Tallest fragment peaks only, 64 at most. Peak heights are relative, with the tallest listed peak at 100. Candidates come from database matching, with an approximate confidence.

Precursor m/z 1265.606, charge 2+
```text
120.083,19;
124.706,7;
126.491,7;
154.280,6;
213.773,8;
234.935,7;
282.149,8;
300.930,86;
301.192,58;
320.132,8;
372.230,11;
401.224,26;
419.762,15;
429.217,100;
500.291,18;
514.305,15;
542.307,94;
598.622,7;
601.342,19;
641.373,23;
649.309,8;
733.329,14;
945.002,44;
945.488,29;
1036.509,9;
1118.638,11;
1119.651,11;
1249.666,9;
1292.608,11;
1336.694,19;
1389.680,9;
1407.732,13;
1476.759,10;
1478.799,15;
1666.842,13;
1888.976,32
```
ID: ADVQTM(+15.99)AMGMAASMGSFLLTAGAPGK (85%)
Modified residues: oxidation on M6; Molecular formula: C106H176N28O35S4; Theoretical neutral mass: 2529.1736 Da; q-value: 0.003; Protein's organism: Brochothrix thermosphacta; Measured neutral mass: 2529.197 Da
Assigned peaks:
mz,ion
301.19,y3
372.23,y4
500.29,y6
601.34,y7
1118.64,y12
1249.67,y13
1336.69,y14
1407.73,y15
1478.80,y16
1666.84,y18
733.33,b7
320.13,internal-TM(+15.99)A
120.08,immonium F
1119.65,y12+i

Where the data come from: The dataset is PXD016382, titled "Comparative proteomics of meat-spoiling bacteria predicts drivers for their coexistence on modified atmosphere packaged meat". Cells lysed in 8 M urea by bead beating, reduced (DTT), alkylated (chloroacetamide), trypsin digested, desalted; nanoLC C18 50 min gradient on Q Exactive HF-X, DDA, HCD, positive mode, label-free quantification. The sample: material: bacterial cells; medium: meat simulation medium; time: exponential growth phase. The protein sample was treated with trypsin for digestion. Instrument: Q Exactive HF-X (fragmentation by HCD).